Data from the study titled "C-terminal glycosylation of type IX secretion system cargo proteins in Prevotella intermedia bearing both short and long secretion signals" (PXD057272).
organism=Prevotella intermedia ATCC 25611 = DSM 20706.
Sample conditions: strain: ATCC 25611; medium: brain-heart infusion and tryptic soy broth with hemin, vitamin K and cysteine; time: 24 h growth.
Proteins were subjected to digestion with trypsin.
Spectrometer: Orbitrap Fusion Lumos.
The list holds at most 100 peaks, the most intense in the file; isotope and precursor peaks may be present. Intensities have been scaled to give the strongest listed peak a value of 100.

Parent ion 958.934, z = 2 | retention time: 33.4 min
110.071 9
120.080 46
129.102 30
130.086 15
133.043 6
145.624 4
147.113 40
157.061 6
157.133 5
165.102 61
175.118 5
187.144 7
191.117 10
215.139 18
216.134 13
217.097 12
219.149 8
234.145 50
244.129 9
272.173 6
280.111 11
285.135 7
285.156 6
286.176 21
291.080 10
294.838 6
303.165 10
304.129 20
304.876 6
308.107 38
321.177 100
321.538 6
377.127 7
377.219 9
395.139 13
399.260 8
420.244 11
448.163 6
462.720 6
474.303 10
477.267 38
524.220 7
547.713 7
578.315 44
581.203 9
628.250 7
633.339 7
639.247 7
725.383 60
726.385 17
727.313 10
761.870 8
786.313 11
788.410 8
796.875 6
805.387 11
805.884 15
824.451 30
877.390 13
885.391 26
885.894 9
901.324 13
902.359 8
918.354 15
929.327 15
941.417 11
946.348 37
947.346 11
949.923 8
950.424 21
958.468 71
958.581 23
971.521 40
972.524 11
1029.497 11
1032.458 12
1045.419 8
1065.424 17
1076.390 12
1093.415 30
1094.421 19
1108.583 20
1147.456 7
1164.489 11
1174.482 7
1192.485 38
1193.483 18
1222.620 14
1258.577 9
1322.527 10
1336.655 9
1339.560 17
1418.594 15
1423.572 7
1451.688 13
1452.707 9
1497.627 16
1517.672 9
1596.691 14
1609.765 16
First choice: FC[+57.0215]SADNNHFVFTGVSSK [confident]
Elemental formula: C84H121N23O27S
Theoretical neutral mass: 1915.8523 Da
Intensity explained: 65%
Bonds covered: 15 of 16
Observed mass: 1915.853 Da
Order not fixed by the main ion series: F1-C2
Ion assignments: 110.071 immonium H | 120.080 immonium F | 129.102 y1-H2O | 130.086 y1-NH3 | 133.043 immonium C(cam) | 147.113 y1 | 216.134 y2-H2O | 234.145 y2 | 244.129 internal GVS | 280.111 a2 | 285.135 internal HF | 303.165 y3-H2O | 308.107 b2 | 321.177 y3 | 377.127 b3-H2O | 395.139 b3 | 420.244 y4 | 448.163 b4-H2O | 477.267 y5 | 578.315 y6 | 581.203 b5 | 725.383 y7 | 761.870 y14^2 | 796.875 y15-NH3^2 | 805.387 y15^2 | 805.884 y15^2 iso1 | 824.451 y8 | 918.354 a8 | 929.327 b8-NH3 | 946.348 b8 | 947.346 b8 iso1 | 949.923 precursor-H2O^2 | 950.424 precursor-NH3^2 | 971.521 y9 | 972.524 y9 iso1 | 1065.424 a9 | 1076.390 b9-NH3 | 1093.415 b9 | 1094.421 b9 iso1 | 1108.583 y10 | 1164.489 a10 | 1174.482 b10-H2O | 1192.485 b10 | 1193.483 b10 iso1 | 1222.620 y11 | 1322.527 b11-NH3 | 1336.655 y12 | 1339.560 b11 | 1423.572 b12-NH3 | 1451.688 y13 | 1497.627 b13 | 1596.691 b14 | 1609.765 y15
Probably mixed in: TIAIVC[+57.0215]GGDSSEHDVSLR, 2+, precursor 958.46. Ions: 175.118 y1 | 215.139 b2 | 286.176 b3 | 399.260 b4 | 474.303 y4 | 726.385 y6 | 1029.497 y9 | 1418.594 y13 | 1517.672 y14